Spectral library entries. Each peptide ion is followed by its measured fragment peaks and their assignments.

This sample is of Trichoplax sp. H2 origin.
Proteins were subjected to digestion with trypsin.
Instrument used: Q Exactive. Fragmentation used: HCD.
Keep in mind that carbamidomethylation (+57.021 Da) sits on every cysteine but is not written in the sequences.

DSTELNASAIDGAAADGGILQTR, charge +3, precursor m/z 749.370
#1 [159.09 7]
#2 [173.06 12] (int DG)
#3 [175.12 31] (y1)
#4 [197.13 10]
#5 [199.18 7] (int IL-28)
#6 [212.10 7]
#7 [225.12 7]
#8 [226.12 7]
#9 [227.17 8] (int IL)
#10 [244.09 27] (int DGA)
#11 [268.09 8]
#12 [276.17 17] (y2)
#13 [286.10 19] (b3-18)
#14 [315.13 8] (int DGAA)
#15 [341.77 9]
#16 [397.13 11]
#17 [404.23 18] (y3)
#18 [493.37 7]
#19 [517.31 77] (y4)
#20 [587.76 8]
#21 [627.13 7]
#22 [630.39 10] (y5)
#23 [687.41 31] (y6)
#24 [731.30 8]
#25 [744.44 100] (y7)
#26 [823.40 9]
#27 [853.37 10]
#28 [859.46 89] (y8)
#29 [871.38 9] (b9-18)
#30 [930.49 54] (y9)
#31 [1001.54 44] (y10)
#32 [1002.53 16]
#33 [1174.53 8] (b12)
#34 [1245.60 8]
#35 [1315.57 9]
Confidence in the match: firm, 99%

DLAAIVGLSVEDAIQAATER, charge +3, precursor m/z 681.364
#1 [141.10 3]
#2 [143.12 6] (int GL-28)
#3 [157.13 9] (int LA-28)
#4 [159.11 13] (int SV-28)
#5 [171.11 9] (int GL)
#6 [175.12 27] (y1)
#7 [183.11 3]
#8 [185.13 8] (int LA)
#9 [185.16 8] (int IV-28)
#10 [187.07 3] (int DA)
#11 [187.11 8] (int SV)
#12 [201.12 96] (a2)
#13 [213.16 4] (int IV)
#14 [229.12 68] (b2)
#15 [240.13 12] (int GLS-18)
#16 [242.15 12] (int IQ)
#17 [256.16 14] (int LAA)
#18 [258.14 4] (int GLS)
#19 [270.18 11] (int IVG)
#20 [284.16 6]
#21 [284.20 8] (int AIV)
#22 [300.15 94] (b3)
#23 [304.16 11] (y2)
#24 [313.19 3] (int AIQ)
#25 [316.11 3] (int EDA)
#26 [325.19 7]
#27 [329.17 15] (y6-18^2)
#28 [339.20 15]
#29 [343.20 3] (a4)
#30 [344.14 4] (int VED)
#31 [355.23 7] (int AAIV)
#32 [371.19 100] (b4)
#33 [405.21 27] (y3)
#34 [428.29 3]
#35 [431.17 4] (int SVED)
#36 [438.27 7]
#37 [456.28 11] (a5)
#38 [470.26 3]
#39 [476.25 49] (y4)
#40 [484.20 8]
#41 [484.27 33] (b5)
#42 [527.28 3]
#43 [534.34 4]
#44 [541.29 4]
#45 [547.28 71] (y5)
#46 [583.34 10] (b6)
#47 [601.28 3]
#48 [640.36 10] (b7)
#49 [657.33 4] (y6-18)
#50 [658.31 15] (y6-17)
#51 [675.34 84] (y6)
#52 [753.45 3] (b8)
#53 [771.39 6] (y7-17)
#54 [788.42 38] (y7)
#55 [819.47 8]
#56 [822.47 3] (b9-18)
#57 [859.46 23] (y8)
#58 [878.43 7]
#59 [974.49 27] (y9)
#60 [979.47 6]
#61 [1086.50 4] (y10-17)
#62 [1103.53 42] (y10)
#63 [1202.60 9] (y11)
#64 [1289.63 18] (y12)
Confidence in the match: firm, 99%